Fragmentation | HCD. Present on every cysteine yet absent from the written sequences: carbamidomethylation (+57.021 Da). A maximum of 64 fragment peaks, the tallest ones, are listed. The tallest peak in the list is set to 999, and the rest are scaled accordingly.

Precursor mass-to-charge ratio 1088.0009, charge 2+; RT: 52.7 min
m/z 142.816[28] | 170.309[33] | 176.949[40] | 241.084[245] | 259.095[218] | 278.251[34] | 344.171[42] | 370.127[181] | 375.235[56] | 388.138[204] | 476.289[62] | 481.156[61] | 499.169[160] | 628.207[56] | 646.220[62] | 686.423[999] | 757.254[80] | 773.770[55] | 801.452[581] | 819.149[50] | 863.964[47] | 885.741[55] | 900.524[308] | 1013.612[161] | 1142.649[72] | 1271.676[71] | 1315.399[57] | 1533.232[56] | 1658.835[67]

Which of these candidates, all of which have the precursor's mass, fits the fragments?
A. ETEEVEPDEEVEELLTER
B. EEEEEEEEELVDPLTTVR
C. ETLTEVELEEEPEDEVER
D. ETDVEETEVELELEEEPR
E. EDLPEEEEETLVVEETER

B, namely EEEEEEEEELVDPLTTVR.

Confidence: 0.99
Ion assignments:
y6: 686.42
y7: 801.45
y8: 900.52
b2-H2O: 241.08
b2: 259.10
b3: 388.14
b3-H2O: 370.13
y9: 1013.61
b4-H2O: 499.17
b6-H2O: 757.25
y10: 1142.65
y11: 1271.68
y14: 1658.84
y4: 476.29
b5: 646.22
b5-H2O: 628.21
y3: 375.24